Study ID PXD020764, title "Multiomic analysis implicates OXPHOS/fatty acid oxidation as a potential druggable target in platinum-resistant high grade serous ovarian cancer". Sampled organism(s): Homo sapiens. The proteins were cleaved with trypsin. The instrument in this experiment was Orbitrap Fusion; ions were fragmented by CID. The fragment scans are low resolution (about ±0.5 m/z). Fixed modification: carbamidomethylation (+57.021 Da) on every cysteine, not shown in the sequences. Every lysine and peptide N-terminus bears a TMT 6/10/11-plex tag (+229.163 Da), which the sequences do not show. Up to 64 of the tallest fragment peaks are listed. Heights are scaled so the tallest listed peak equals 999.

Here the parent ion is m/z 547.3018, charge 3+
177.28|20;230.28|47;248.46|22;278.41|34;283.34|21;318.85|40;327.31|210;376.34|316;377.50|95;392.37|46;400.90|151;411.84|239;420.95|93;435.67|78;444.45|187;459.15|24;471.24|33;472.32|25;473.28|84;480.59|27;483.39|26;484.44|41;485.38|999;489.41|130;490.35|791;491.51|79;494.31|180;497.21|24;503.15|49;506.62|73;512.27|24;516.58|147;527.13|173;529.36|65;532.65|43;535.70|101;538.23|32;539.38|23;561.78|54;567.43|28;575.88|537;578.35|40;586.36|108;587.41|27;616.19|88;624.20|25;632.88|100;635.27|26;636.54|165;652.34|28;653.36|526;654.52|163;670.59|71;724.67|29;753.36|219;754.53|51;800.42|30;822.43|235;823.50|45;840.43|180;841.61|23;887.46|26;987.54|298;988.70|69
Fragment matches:
y1 +K	376.34
y2 +N	490.35
y3 +Y	653.36
y3^2+	327.31
y4 +F	800.42
y4^2+	400.90
y5 +S	887.46
y5^2+	444.45
b5	753.36
b6 +S	840.43
b6^2+	420.95
b7 +F	987.54
b8^2+ +Y	575.88
b9^2+ +N	632.88
y2-NH3	473.28
b6-H2O	822.43
b6-H2O^2+	411.84
b7-H2O^2+	485.38
y2 M+1	491.51
y3 M+1	654.52
b5 M+1	754.53
b6-H2O M+1	823.50
b6 M+1	841.61
b7 M+1	988.70
Sequences that fit:
1. GYGFVSFYNK [99%]
Modified residues: only the fixed ones | Molecular formula: C74[13C]8H116N14[15N]2O19 | Theoretical neutral mass: 1638.8812 Da | Error: +1.5 ppm | Explained intensity: 71% | Cleavages seen: 5 of 9 | Protein: Nucleolysin TIAR (TIAL1, Q01085) | Position in protein: 139-148 | Neutral mass: 1638.884 Da